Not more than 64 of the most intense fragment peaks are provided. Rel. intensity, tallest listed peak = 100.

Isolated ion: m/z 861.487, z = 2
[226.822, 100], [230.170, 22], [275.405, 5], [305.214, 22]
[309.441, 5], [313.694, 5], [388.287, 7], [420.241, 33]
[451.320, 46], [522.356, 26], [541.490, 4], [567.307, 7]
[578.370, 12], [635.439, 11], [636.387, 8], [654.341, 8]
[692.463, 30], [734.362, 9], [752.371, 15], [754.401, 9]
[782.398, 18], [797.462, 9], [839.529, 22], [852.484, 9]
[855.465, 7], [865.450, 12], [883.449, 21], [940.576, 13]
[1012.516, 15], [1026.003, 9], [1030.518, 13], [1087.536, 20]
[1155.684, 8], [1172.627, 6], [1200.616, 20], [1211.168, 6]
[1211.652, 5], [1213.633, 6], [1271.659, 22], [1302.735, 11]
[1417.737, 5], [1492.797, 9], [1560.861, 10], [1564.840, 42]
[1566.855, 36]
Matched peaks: 451.32 (y(1) +K[+304.2071]); 522.36 (y(2) +A); 635.44 (y(3) +L); 692.46 (y(4) +G); 839.53 (y(5) +F); 940.58 (y(6) +T); 1302.74 (y(9) +FSQ); 420.24 (b(1) +[+304.2071]-D); 567.31 (b(2) +F); 654.34 (b(3) +S); 782.40 (b(4) +Q); 883.45 (b(5) +T); 1030.52 (b(6) +F); 1087.54 (b(7) +G); 1200.62 (b(8) +L); 1271.66 (b(9) +A); 754.40 (a(4)); 1172.63 (a(8)); 852.48 (parent-H2O^2); 305.21 (whole tag)
Best hit: [+304.2071]-DFSQTFGLAK[+304.2071] (confidence 99%)
PTMs: a TMTpro tag on the N-terminus and a TMTpro tag on K10
Bonds covered: 9 of 9
Neutral mass: 1720.959 Da
Residues whose order the peaks leave open: none

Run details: The protease here was trypsin. Mass spectrometer used: Orbitrap Fusion Lumos.